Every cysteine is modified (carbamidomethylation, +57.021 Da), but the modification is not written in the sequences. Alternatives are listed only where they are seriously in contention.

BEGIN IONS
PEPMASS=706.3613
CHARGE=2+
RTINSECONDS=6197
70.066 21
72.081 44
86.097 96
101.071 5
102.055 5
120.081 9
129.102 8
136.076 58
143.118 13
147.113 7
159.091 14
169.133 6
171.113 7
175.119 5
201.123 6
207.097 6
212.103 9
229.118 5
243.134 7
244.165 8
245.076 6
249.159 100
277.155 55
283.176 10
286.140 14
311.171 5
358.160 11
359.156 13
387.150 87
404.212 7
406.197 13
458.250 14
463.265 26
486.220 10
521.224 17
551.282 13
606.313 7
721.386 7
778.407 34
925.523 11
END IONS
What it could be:
  YLEDIGGLFQEK (99%)
PTMs: none; Chemical formula: C65H98N14O21; Error: +3.5 ppm; Share of listed intensity explained: 63%; Bond coverage: 8 of 11; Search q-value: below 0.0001; Protein's organism: Cryptococcus neoformans; Precursor neutral mass: 1410.708 Da; Residues whose order the peaks leave open: Y1-L2, G7-L8, Q10-E11
Peak annotations: a(2) 249.159, L/I immonium 86.097, Y immonium 136.076, b(2) 277.155, y(7) 778.407, b(4) 521.224, internal DIG 286.140, y(4) 551.282, b(3) 406.197, internal IG-CO 143.118, internal LED 358.160, F immonium 120.081, y(1)-H2O 129.102, y(3) 404.212, internal IG 171.113, y(1) 147.113, internal LE 243.134, y(6) 721.386, internal DI-CO 201.123, internal ED 245.076, Q immonium 101.071, internal DI 229.118, E immonium 102.055

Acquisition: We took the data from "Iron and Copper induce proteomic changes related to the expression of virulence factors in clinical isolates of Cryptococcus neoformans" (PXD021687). The biological material was derived from Cryptococcus neoformans VNI. Conditions of this sample: strain: clinical isolate 2807 (VNI); material: cytoplasmic protein extract of yeast cells; medium: minimal medium. The peptides come from proteins digested with trypsin. Measured on Q Exactive HF.